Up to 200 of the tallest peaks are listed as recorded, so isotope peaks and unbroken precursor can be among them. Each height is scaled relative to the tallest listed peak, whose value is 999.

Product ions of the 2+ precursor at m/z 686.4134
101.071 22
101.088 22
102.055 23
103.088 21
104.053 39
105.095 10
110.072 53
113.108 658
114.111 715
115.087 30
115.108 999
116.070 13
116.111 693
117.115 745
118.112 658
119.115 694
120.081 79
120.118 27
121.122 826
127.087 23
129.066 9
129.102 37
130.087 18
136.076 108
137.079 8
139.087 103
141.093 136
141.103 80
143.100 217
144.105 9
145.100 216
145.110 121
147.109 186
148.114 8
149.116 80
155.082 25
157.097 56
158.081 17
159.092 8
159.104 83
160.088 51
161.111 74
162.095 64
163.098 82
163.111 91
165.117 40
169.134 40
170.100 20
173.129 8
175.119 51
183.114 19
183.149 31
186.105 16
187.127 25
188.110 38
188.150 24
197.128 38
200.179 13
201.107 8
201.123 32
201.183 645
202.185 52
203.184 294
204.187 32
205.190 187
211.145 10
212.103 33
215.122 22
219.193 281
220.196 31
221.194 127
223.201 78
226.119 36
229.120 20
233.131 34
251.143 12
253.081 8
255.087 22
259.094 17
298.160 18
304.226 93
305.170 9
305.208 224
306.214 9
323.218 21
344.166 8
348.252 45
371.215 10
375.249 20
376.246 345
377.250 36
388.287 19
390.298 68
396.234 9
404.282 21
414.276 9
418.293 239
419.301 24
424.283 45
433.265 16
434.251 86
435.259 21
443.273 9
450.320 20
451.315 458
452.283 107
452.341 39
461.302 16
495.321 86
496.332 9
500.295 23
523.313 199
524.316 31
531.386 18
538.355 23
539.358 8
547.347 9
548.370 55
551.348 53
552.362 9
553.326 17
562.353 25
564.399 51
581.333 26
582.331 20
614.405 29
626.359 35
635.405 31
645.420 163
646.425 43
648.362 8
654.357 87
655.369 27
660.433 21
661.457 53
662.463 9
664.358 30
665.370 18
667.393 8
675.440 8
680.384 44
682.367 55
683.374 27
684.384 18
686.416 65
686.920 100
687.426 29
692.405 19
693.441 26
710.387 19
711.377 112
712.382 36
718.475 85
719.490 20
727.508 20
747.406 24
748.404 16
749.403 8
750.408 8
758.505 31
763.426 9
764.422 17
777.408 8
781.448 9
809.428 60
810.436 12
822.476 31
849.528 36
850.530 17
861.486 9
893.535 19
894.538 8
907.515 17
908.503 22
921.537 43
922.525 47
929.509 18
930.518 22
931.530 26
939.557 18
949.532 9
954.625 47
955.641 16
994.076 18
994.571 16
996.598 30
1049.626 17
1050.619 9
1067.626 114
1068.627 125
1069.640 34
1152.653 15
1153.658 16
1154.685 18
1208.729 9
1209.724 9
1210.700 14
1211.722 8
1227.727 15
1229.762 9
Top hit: (itraq8)-AFMGPLK(itraq8) [0.99]
Modifications: an iTRAQ 8-plex tag on the N-terminus and an iTRAQ 8-plex tag on K7
Molecular formula: C50[13C]14H106N14[15N]2O14S
Precursor error: -6.0 ppm
Matched intensity: 51%
Bonds covered: 6 of 6
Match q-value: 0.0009
From protein: Large ribosomal subunit protein uL3 (RPL3, P39023)
Protein's organism: Homo sapiens
Order taken from the database: none
Explained peaks: 104.053: imm(M), 113.108: reporter ion, 114.111: reporter ion, 115.108: reporter ion, 116.111: reporter ion, 117.115: reporter ion, 118.112: reporter ion, 119.115: reporter ion, 120.118: reporter ion, 121.122: reporter ion, 348.252: a1, 376.246: b1, 377.250: b1 13C, 451.315: y1, 495.321: a2, 523.313: b2, 524.316: b2 13C, 564.399: y2, 626.359: a3, 654.357: b3, 661.457: y3, 662.463: y3 13C, 686.416: parent^2, 686.920: parent^2 13C, 687.426: parent^2 13C2, 711.377: b4, 712.382: b4 13C, 718.475: y4, 849.528: y5, 850.530: y5 13C, 996.598: y6

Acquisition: Sample species: Homo sapiens. The protease used was trypsin. Source instrument: Q Exactive.